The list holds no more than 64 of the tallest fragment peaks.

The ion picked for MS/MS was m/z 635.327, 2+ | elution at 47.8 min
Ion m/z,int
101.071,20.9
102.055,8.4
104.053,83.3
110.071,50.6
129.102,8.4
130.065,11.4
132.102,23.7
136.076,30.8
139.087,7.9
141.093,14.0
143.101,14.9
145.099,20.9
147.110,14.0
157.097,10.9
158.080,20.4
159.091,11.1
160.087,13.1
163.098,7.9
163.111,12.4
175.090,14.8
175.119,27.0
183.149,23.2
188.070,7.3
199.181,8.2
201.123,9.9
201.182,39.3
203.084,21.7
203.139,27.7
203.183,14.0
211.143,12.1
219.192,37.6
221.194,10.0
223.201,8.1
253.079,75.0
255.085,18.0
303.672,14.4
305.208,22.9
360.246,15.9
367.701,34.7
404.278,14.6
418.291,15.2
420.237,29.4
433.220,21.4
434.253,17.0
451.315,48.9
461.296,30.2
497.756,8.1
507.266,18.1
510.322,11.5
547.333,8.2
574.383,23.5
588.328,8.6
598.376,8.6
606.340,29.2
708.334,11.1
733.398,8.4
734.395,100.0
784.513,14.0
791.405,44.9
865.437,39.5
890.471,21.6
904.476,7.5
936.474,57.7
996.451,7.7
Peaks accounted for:
  132.102 y1
  203.139 y2
  420.237 b1
  507.266 b2
  606.340 b3
  734.395 b4
  865.437 b5
  936.474 b6
  588.328 b3-18
  101.071 Imm-Q
  104.053 Imm-M
Peptide: [+304.2054]-DSVQMAMAL (prob. 99%)
Modifications: an iTRAQ 8-plex tag on the N-terminus | Chemical formula: C46[13C]7H92N13[15N]O17S2 | Bonds covered: 8 of 8 | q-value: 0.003 | Protein match: RRM domain-containing protein (C7M84_023925, A0A3R7MIW3) | Specificity: one end was not made by the enzyme | Residues the ladder does not order: none

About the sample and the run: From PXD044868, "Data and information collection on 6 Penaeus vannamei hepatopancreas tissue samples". The sample analysed here came from Penaeus vannamei. Sample details: material: hepatopancreas; treatment: white spot syndrome virus infection; time: 12 h post infection. The proteins underwent trypsin digestion. Instrument = Q Exactive HF.